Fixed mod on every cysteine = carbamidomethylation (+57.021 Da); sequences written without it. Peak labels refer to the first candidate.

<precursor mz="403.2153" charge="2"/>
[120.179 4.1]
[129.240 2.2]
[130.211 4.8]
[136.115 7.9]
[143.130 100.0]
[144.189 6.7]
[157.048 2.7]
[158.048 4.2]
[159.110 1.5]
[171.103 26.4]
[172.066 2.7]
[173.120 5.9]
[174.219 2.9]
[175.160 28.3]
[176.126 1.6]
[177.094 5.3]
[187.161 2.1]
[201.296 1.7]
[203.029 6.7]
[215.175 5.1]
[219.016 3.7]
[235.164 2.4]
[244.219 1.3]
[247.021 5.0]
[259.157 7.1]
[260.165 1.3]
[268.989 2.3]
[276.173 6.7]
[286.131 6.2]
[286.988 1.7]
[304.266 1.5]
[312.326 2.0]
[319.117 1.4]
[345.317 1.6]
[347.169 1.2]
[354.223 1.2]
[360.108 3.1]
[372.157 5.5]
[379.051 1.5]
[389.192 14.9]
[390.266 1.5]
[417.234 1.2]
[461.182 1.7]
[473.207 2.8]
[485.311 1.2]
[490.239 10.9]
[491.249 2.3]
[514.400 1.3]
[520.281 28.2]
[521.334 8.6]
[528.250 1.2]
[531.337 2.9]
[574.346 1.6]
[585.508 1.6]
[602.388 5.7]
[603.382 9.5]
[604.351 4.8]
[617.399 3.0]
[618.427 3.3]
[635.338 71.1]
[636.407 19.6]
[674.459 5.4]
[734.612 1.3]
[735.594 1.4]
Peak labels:
  276.17 y2+
  520.28 y4+
  635.34 y5+
  286.13 b3+
Peptide matches:
- AVDMLTR (95%)
Mods: none | Monoisotopic mass: 804.4164 Da | Error: -0.4 ppm | Matched intensity: 23% | Cleavages seen: 3 of 6 | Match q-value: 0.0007 | Species: Methylorubrum extorquens | Measured neutral mass: 804.416 Da

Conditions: The sample was sourced from Methylorubrum extorquens PA1. Sample conditions: strain: PA1; material: bacterial cells; setting: in planta (Arabidopsis thaliana phyllosphere). Digest: trypsin. Instrument: Orbitrap Fusion; fragmentation: HCD.